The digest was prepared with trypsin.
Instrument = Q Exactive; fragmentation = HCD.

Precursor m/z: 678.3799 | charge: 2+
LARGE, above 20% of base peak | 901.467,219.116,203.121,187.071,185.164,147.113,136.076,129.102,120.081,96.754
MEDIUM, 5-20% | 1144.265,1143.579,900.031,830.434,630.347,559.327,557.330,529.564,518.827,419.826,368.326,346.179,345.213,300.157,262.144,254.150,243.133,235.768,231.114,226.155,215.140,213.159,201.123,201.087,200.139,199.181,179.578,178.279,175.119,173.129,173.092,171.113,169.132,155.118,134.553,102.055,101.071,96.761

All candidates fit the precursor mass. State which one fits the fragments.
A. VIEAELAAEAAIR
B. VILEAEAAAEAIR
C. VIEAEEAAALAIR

Choose B, VILEAEAAAEAIR. Count of matched b and y ions: 5 for A, 7 for B and 3 for C.

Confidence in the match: 99%
Assigned peaks:
imm E 102.06
y1 175.12
a2 185.16
b2 213.16
y5 559.33
y6 630.35
y8 830.43
y9 901.47
y11 1143.58